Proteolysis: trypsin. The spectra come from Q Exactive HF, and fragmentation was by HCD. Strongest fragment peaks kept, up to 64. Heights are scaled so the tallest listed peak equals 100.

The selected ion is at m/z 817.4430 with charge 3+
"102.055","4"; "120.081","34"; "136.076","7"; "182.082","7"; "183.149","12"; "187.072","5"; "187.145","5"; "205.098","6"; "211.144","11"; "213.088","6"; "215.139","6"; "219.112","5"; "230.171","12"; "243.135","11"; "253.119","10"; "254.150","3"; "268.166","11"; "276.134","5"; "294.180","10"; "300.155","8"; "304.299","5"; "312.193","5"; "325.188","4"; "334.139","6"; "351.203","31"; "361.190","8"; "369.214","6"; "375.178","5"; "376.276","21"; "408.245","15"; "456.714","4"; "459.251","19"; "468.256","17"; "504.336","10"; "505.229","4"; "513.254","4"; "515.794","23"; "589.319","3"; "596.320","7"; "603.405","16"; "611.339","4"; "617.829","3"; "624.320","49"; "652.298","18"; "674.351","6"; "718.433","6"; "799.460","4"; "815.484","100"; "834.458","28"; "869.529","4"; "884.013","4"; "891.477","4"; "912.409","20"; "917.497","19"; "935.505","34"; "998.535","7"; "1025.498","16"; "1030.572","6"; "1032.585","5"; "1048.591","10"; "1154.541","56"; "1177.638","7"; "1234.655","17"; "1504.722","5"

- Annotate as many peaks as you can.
  - 102.055: Imm-E
- 120.081: Imm-F
- 136.076: Imm-Y
- 183.149: int(PL-CO)
- 187.145: int(TI-CO)
- 211.144: int(PL)
- 213.088: int(PD)
- 215.139: int(TI)
- 230.171: tag ion
- 243.135: int(LE)
- 268.166: int(PLG)
- 294.180: int(TIP-H2O)
- 312.193: int(TIP)
- 351.203: y4-NH3++
- 369.214: int(PLGT)
- 376.276: y1
- 408.245: y5++
- 504.336: y2
- 505.229: b2
- 603.405: y3
- 652.298: b3
- 718.433: y4
- 815.484: y5
- 912.409: b5
- 1025.498: b6
- 1154.541: b7

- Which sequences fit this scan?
  [TMT6plex]-DC[Carbamidomethyl]FPYLEPLGTIPDVQK[TMT6plex] (confidence 99%)

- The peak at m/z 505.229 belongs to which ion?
  Ion b2 is the peak at m/z 505.229: the first 2 residues (DC), charge 1+.

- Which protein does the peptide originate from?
  Inactive phospholipase C-like protein 1 (Plcl1, Q62688), residues 950 to 966.

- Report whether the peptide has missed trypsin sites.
  None present.

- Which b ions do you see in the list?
  b2, b3, b5, b6 and b7.